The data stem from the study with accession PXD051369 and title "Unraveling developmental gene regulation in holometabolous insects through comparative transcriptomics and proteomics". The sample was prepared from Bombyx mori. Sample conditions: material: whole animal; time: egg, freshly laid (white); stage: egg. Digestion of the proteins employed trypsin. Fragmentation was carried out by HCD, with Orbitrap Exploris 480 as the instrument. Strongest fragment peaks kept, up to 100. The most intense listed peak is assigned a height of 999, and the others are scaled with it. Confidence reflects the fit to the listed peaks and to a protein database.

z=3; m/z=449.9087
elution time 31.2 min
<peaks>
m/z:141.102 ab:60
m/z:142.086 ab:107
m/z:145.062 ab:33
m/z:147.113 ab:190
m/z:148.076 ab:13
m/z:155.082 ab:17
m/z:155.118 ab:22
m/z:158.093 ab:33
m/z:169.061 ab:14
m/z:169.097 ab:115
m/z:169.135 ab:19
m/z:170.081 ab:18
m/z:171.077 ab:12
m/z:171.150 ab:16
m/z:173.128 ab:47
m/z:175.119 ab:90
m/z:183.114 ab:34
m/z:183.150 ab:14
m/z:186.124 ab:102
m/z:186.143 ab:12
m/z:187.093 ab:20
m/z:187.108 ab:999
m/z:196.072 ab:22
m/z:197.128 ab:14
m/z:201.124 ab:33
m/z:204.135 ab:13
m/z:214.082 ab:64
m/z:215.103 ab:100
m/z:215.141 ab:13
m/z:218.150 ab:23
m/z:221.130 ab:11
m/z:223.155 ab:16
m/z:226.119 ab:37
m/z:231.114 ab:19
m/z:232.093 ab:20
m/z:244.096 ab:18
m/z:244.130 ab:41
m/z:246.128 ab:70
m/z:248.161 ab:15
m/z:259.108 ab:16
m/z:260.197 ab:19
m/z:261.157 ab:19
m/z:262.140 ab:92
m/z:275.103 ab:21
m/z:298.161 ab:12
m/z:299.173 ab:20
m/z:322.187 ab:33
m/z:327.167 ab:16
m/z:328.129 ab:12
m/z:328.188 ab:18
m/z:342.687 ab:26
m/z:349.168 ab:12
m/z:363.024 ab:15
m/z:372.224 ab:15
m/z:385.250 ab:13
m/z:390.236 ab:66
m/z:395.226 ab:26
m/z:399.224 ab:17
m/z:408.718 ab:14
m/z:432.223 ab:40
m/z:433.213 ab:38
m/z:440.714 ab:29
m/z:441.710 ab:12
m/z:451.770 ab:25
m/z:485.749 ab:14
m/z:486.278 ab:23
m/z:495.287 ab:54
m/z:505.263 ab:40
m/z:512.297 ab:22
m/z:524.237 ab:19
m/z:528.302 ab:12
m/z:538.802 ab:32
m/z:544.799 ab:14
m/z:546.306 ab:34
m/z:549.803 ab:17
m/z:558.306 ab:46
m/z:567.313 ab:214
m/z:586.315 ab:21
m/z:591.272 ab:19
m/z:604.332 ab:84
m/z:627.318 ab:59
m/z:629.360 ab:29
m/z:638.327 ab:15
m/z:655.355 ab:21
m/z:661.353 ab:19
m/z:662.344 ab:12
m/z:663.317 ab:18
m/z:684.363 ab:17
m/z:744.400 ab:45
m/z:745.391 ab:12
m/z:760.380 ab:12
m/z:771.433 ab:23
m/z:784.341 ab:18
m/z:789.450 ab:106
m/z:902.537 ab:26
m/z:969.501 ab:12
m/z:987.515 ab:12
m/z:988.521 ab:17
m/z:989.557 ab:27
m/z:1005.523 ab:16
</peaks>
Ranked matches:
- DVGSSIK(+57.02)VDKDK [0.75]
Precursor neutral mass: 1346.704 Da
What each peak is: 145.062 int. GS | 147.113 y1+ | 173.128 int. SI-CO | 183.114 int. SI-H2O | 187.108 a2+ | 201.124 int. SI | 214.082 int. GSS-H2O | 215.103 b2+ | 232.093 int. GSS | 244.130 a3+ | 262.140 y2+ | 372.224 y3-H2O+ | 390.236 y3+ | 395.226 y6++ | 451.770 y7++ | 486.278 y8-H2O++ | 495.287 y8++ | 505.263 y4+ | 538.802 y9++ | 558.306 y10-H2O++ | 567.313 y10++ | 604.332 y5+ | 771.433 y6-H2O+ | 789.450 y6+ | 902.537 y7+ | 989.557 y8+